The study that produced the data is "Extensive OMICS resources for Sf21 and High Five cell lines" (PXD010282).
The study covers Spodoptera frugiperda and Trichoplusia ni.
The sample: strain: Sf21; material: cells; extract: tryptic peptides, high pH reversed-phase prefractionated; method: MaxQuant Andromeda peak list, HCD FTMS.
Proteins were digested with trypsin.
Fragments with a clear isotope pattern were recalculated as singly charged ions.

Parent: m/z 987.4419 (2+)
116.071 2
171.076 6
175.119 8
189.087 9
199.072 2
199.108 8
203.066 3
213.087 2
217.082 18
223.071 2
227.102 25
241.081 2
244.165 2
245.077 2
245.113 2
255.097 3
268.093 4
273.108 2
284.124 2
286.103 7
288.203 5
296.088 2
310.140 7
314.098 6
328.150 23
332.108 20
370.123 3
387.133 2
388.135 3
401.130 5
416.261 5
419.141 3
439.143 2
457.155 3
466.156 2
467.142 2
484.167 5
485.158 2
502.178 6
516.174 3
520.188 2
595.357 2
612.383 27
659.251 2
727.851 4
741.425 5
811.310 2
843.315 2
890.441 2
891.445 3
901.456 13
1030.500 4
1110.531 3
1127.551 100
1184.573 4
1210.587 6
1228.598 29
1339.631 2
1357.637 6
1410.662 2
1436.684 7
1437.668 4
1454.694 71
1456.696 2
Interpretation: SEDSTPETPEC[Carbamidomethyl]EPVQLR, 99%
Modified residues: carbamidomethylation on C11
Chemical formula: C80H128N22O34S
Theoretical neutral mass: 1972.8684 Da
Bond coverage: 14 of 16
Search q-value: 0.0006
Observed mass: 1972.869 Da
Peaks accounted for:
- y1+, 175.119
- y2+, 288.203
- y3+, 416.261
- y5+, 612.383
- y6+, 741.425
- y7+, 901.456
- y8+, 1030.500
- y9+, 1127.551
- y10+, 1228.598
- y11+, 1357.637
- y12+, 1454.694
- y12++, 727.851
- b2+, 217.082
- b3+, 332.108
- b4+, 419.141
- b5+, 520.188
- y5-NH3+, 595.357
- y9-NH3+, 1110.531
- y10-H2O+, 1210.587
- y11-H2O+, 1339.631
- y12-H2O+, 1436.684
- y12-NH3+, 1437.668
- b2-H2O+, 199.072
- b3-H2O+, 314.098
- b4-H2O+, 401.130
- b5-H2O+, 502.178
- a2+, 189.087
- int(TP), 199.108
- int(DS), 203.066
- int(PE), 227.102
- int(ED), 245.077
- int(TPE-H2O), 310.140
- int(TPE), 328.150
- int(PEC[Carbamidomethyl]), 387.133
- int(PEC[Carbamidomethyl]E), 516.174